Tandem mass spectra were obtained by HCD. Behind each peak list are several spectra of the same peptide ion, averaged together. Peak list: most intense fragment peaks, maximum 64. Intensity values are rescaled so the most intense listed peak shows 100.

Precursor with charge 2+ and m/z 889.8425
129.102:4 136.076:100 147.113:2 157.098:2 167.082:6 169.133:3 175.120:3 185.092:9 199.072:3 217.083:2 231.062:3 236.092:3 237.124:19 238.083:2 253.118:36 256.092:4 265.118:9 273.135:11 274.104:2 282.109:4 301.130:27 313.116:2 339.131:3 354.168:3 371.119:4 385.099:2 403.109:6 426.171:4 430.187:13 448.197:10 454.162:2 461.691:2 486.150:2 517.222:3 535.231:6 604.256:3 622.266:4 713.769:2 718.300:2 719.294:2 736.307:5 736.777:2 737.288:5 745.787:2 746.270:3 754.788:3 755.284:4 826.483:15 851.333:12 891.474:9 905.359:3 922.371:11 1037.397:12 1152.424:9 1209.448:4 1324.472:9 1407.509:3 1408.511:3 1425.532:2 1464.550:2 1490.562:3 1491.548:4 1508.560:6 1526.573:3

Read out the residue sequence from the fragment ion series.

Precursor: m/z 889.8425; charge: 2+; neutral mass: 1777.670 Da.

In the b series, reading runs from the N-terminus and begins at a proton (1.007):
b2 301.130: +300.123 = a gap that may be H + Y, or N + W (this step gives no order)
b3 448.197: +147.067 = F
b4 535.231: +87.034 = S
b5 622.266: +87.035 = S
b6 736.307: +114.041 = N
b7 851.333: +115.026 = D
b8 922.371: +71.038 = A
b9 1037.397: +115.026 = D
b10 1152.424: +115.027 = D
b11 1209.448: +57.024 = G
b12 1324.472: +115.024 = D
b13 1425.532: +101.060 = T
b14 1526.573: +101.041 = T
From the final b ion to the whole peptide (MH+ minus water): 234.09 = a gap that may be A + Y, or F + S, or H + P (this step gives no order)

That gives [300.123 Da]FSSNDADDGDTT[234.09 Da]; these steps do not settle the rest.

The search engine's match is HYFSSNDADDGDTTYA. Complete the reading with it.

300.123 = HY (calculated 300.122)
234.09 = YA (calculated 234.100)
The whole peptide comes to 1777.670 Da, against 1777.670 measured.

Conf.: 0.99
Ion assignments:
y2 253.118
y3 354.168
b2 301.130
b3 448.197
b4 535.231
b5 622.266
b6 736.307
b7 851.333
b8 922.371
b8^2 461.691
b9 1037.397
b10 1152.424
b11 1209.448
b12 1324.472
b13 1425.532
b14 1526.573
b3-H2O 430.187
b4-H2O 517.222
b5-H2O 604.256
b6-H2O 718.300
b13-H2O 1407.509
b14-H2O 1508.560
b14-H2O^2 754.788
a2 273.135
internal DT-H2O 199.072
internal DT 217.083
internal DD 231.062
internal TY-CO 237.124
internal GDT-H2O 256.092
internal TY 265.118
internal GDT 274.104
internal DDGD 403.109
imm(Y) 136.076
b6-H2O isotope 719.294
b14-H2O^2 isotope 755.284
b13-H2O isotope 1408.511